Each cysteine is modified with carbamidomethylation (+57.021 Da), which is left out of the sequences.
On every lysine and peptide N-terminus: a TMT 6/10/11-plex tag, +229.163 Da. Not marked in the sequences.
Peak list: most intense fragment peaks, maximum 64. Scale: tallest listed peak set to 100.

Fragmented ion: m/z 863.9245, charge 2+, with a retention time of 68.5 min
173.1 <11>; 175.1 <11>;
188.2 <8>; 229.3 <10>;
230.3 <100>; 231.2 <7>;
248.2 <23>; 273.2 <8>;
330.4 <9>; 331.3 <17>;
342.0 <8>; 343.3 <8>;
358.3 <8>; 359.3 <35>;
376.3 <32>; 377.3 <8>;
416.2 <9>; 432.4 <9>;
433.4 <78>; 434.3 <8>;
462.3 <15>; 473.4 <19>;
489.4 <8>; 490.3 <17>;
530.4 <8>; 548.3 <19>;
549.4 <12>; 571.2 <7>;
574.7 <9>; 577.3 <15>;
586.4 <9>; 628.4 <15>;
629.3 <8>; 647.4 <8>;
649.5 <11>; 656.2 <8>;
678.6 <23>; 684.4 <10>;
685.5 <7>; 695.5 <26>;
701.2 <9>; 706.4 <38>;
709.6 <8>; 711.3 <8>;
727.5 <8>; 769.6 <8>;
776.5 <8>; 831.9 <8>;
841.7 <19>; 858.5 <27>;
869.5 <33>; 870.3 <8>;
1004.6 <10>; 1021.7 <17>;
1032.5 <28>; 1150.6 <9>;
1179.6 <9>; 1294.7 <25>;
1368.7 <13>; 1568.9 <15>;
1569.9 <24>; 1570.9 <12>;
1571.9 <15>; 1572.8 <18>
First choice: EMSEYYFDGK [almost certain, 99%]
Molecular formula: C73[13C]8H117N13[15N]2O24S; Calculated monoisotopic mass: 1725.8326 Da; Mass error: +1.1 ppm; Matched intensity: 48%; Bond coverage: 9 of 9; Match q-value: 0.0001; Source protein: All trans-polyprenyl-diphosphate synthase PDSS1 (PDSS1, Q5T2R2); Protein positions: 123-132; Species: Homo sapiens; Order not fixed by the main ion series: none
Fragment matches:
376.3: y1
433.4: y2
548.3: y3
695.5: y4
858.5: y5
1021.7: y6
1150.6: y7
1368.7: y9
359.3: b1
490.3: b2
577.3: b3
706.4: b4
869.5: b5
1032.5: b6
1179.6: b7
1294.7: b8
358.3: y1-H2O
530.4: y3-H2O
1004.6: y6-NH3
331.3: a1
462.3: a2
377.3: y1 isotope
434.3: y2 isotope
870.3: b5 isotope

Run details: The specimen is from Homo sapiens. Enzyme used for proteolysis: trypsin. Spectra were acquired by HCD fragmentation; the instrument was Orbitrap Fusion. Expect fragment mass errors of up to 0.5 m/z.